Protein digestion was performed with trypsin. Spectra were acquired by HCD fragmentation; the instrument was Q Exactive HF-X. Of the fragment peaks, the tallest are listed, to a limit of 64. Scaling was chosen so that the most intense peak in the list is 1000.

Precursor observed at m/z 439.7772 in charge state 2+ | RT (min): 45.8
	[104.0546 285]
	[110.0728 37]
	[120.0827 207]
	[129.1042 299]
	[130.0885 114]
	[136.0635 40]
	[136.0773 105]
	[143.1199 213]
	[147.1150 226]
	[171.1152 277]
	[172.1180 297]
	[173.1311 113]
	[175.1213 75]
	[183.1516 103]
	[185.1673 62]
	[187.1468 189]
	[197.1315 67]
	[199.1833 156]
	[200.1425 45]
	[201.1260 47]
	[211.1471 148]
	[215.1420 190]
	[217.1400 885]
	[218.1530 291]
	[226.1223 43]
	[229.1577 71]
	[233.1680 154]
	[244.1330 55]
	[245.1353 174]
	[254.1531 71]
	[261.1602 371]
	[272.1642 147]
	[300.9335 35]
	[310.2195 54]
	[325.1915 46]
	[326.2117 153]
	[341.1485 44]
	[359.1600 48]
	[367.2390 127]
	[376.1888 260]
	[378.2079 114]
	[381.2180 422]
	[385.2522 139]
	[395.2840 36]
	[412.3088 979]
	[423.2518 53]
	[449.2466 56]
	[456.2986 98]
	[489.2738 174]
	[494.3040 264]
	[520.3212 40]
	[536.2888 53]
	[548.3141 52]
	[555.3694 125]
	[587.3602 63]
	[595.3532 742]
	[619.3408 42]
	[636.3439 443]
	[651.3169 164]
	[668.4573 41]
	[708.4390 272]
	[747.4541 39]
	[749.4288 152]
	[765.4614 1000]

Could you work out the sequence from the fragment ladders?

The precursor at m/z 439.7772, charge 2+, has a neutral mass of 877.540 Da.

Reading the y ions from the C-terminus, with water plus a proton (19.018) as the start:
y1 147.1150: +128.0972 = K
y2 218.1530: +71.0380 = A
y3 381.2180: +163.0650 = Y
y4 494.3040: +113.0860 = L/I
y5 595.3532: +101.0492 = T
y6 708.4390: +113.0858 = L/I
y7 765.4614: +57.0224 = G
MH+ exceeds the last y ion by 113.09, corresponding to L/I

b series, read from the N-terminus, beginning at a proton (1.007):
b2 171.1152: +170.1079 = possibly A + V, or G + L/I (order not shown)
b4 385.2522: +214.1370 = possibly L/I + T (order not shown)

We match the spectrum to LGITLYAK, calculated mass 877.527 Da. The ladders do not distinguish L from I.

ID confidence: 0.99
Peak identities: 129.1042: y1-H2O, 130.0885: y1-NH3, 136.0773: imm(Y), 143.1199: a2, 147.1150: y1, 171.1152: b2, 200.1425: y2-H2O, 201.1260: y2-NH3, 218.1530: y2, 254.1531: internal GIT-H2O, 272.1642: internal GIT, 367.2390: b4-H2O, 378.2079: internal TLY, 381.2180: y3, 385.2522: b4, 449.2466: internal TLYA, 494.3040: y4, 595.3532: y5, 708.4390: y6, 747.4541: y7-H2O, 765.4614: y7
Probable second peptide in the scan: MLFIDNK [z=2] - 245.1353: b2, 261.1602: y2, 376.1888: y3, 489.2738: y4, 636.3439: y5, 749.4288: y6